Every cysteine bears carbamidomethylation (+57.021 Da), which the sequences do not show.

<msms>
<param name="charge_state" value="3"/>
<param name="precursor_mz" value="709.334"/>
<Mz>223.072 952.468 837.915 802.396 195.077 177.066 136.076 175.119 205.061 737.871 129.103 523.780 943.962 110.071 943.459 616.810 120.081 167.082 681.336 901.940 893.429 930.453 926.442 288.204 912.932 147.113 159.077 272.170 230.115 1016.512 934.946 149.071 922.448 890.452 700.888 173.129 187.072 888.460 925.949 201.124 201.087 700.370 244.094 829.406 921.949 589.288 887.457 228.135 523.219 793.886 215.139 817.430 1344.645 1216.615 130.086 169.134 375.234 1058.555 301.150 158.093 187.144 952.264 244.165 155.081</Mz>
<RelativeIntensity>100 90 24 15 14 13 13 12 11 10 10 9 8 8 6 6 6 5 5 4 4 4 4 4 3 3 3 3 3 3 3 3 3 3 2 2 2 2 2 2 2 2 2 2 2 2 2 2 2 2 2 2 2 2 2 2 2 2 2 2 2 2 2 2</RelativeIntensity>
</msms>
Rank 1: EATQAEIEADRSYQHSLR, carrying a sodium ion in place of a proton (+21.982 Da) at an undetermined site
Certainty: 0.90
Assigned peaks: 110.071 [imm. H], 136.076 [imm. Y], 158.093 [y1-NH3], 159.077 [int. AD-CO], 173.129 [int. SL-CO], 175.119 [y1], 187.072 [int. AD], 195.077 [a2], 201.087 [int. AE], 201.124 [int. SL], 205.061 [b2-H2O], 223.072 [b2], 230.115 [int. TQ], 288.204 [y2], 301.150 [int. ATQ], 375.234 [y3], 523.219 [b5], 523.780 [y8(2+)], 616.810 [y10(2+)], 681.336 [y11(2+)], 737.871 [y12(2+)], 793.886 [y13-NH3(2+)], 802.396 [y13(2+)], 829.406 [y14-NH3(2+)], 837.915 [y14(2+)], 890.452 [y7], 893.429 [y15-NH3(2+)], 901.940 [y15(2+)], 943.459 [y16-H2O(2+)], 943.962 [y16-NH3(2+)], 952.468 [y16(2+)], 1344.645 [y11-NH3]

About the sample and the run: Sample source (organism): Homo sapiens. Sample conditions: material: integrin adhesion complexes from keratinocytes; time: 72 h culture; extract: DTBP-crosslinked integrin adhesion complex isolation, in-gel trypsin digestion. Proteins were digested with trypsin. Mass spectrometer: Q Exactive HF.